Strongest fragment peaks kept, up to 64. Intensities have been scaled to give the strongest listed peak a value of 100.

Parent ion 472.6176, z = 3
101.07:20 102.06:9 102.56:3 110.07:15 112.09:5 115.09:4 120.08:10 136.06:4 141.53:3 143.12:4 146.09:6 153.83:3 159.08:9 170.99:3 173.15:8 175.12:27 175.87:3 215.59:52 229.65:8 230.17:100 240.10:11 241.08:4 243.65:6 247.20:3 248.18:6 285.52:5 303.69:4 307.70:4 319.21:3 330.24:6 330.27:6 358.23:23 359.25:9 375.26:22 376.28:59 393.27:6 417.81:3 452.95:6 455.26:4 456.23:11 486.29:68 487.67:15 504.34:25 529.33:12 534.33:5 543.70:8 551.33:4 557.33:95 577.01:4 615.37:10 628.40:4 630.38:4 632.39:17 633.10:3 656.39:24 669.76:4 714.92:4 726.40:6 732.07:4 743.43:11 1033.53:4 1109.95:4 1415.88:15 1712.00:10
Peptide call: [TMT6plex]-QQAVQQQK[TMT6plex] [0.99]
Formula: C55[13C]8H108N16[15N]2O18
Mass error: +0.8 ppm
Share of listed intensity explained: 57%
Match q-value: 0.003
Source protein: E1A-binding protein p400 (EP400, Q96L91)
Residues: 2971-2978
Species: Homo sapiens
Precursor neutral mass: 1414.831 Da
Order taken from the database: none
Assigned peaks:
376.28 y1
504.34 y2
632.39 y3
358.23 b1
486.29 b2
557.33 b3
656.39 b4
359.25 y1-NH3
615.37 y3-NH3
743.43 y4-NH3
330.24 a1
529.33 a3
628.40 a4
101.07 immonium Q
230.17 cleaved tag

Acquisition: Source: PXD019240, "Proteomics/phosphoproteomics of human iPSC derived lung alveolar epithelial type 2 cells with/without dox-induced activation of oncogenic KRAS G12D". Taxon: Homo sapiens. Recorded for this sample: strain: iPSC line with NKX2-1 GFP and SFTPC tdTomato reporters; material: iPSC-derived alveolar epithelial type 2 cells; genotype: doxycycline-inducible KRAS G12D in AAVS1; extract: whole proteome; tmt mix: doxycycline vs vehicle. The proteins were cleaved with trypsin. MS instrument: Q Exactive HF-X. Charge deconvolution was applied to those fragments whose charge was readable.